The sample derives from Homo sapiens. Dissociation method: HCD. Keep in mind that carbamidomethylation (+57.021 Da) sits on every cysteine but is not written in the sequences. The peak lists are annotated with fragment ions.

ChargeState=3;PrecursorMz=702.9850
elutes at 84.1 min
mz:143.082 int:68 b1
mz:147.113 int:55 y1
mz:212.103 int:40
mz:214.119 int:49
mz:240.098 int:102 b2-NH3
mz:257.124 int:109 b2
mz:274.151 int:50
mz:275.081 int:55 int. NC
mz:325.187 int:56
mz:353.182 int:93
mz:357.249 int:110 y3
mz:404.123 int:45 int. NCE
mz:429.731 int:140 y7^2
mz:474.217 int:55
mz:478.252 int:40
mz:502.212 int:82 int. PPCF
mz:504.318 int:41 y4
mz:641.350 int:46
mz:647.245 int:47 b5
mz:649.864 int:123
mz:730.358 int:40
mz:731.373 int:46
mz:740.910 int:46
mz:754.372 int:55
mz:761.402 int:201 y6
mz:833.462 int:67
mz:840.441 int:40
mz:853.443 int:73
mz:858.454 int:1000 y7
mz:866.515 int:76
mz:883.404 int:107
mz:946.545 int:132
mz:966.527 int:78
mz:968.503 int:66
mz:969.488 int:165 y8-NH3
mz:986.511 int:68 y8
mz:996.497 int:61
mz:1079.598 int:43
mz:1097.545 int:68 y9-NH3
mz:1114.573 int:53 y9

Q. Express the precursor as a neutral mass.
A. It comes to 2105.933 Da, via (m/z − 1.00728) × 3.

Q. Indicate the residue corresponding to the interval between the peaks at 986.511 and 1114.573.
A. Gap 128.062: glutamine (Q), residue mass 128.059.

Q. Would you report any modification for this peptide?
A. Yes. To report: carbamylation on the N-terminus.

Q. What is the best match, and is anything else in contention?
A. (carb)-VNCETSCVQQPPCFPLK
Confidence: 0.99
Competing matches: none close

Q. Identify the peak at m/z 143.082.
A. The ion b1 accounts for m/z 143.082: the first residue (V), charge 1+.